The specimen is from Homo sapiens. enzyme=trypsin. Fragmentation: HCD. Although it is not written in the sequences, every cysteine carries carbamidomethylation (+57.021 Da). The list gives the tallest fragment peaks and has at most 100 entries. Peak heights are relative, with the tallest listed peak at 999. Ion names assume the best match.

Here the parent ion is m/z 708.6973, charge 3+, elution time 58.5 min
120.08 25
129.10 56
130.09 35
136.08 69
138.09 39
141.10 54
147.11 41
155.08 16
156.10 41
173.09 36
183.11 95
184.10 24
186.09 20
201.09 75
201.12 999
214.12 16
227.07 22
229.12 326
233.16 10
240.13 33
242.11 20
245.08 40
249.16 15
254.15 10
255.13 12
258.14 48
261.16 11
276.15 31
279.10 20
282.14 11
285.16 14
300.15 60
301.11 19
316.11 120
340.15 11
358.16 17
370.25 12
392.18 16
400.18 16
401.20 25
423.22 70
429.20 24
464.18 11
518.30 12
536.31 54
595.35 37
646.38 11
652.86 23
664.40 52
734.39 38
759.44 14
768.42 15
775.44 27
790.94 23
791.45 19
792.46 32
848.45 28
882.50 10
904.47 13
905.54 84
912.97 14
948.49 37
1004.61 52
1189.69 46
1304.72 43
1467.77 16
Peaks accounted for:
  147.11 y1 +K
  276.15 y2 +E
  423.22 y3 +F
  536.31 y4 +L
  664.40 y5 +K
  792.46 y6 +Q
  905.54 y7 +L
  1004.61 y8 +V
  1189.69 y10 +GQ
  595.35 y10 2+
  1304.72 y11 +D
  652.86 y11 2+
  1467.77 y12 +Y
  734.39 y12 2+
  790.94 y13 2+ +L
  848.45 y14 2+ +D
  912.97 y15 2+ +E
  948.49 y16 2+ +A
  229.12 b2 +DL
  300.15 b3 +A
  429.20 b4 +E
  129.10 y1-H2O
  130.09 y1-NH3
  258.14 y2-H2O
  518.30 y4-H2O
  775.44 y6-NH3
  282.14 b3-H2O
  201.12 a2
  401.20 a4
  173.09 internal-AE-CO
  186.09 internal-GQ
  201.09 internal-AE
  227.07 internal-ED-H2O
  233.16 internal-LF-CO
  245.08 internal-ED
  261.16 internal-LF
  279.10 internal-YD
  285.16 internal-GQV
  301.11 internal-DGQ
  316.11 internal-AED
  340.15 internal-EDL-H2O
  358.16 internal-EDL
  370.25 internal-LQK
  392.18 internal-DLY
  400.18 internal-DGQV
  464.18 internal-YDGQ
  120.08 immonium F
  136.08 immonium Y
Putative IDs:
- DLAEDLYDGQVLQKLFEK (0.99)
Formula: C96H150N22O32 | Intensity explained: 86% | Backbone bonds with an ion: 15 of 17 | Source protein: Alpha-parvin (PARVA, Q9NVD7) | Organism: Homo sapiens | Residues the ladder does not order: D1-L2, G9-Q10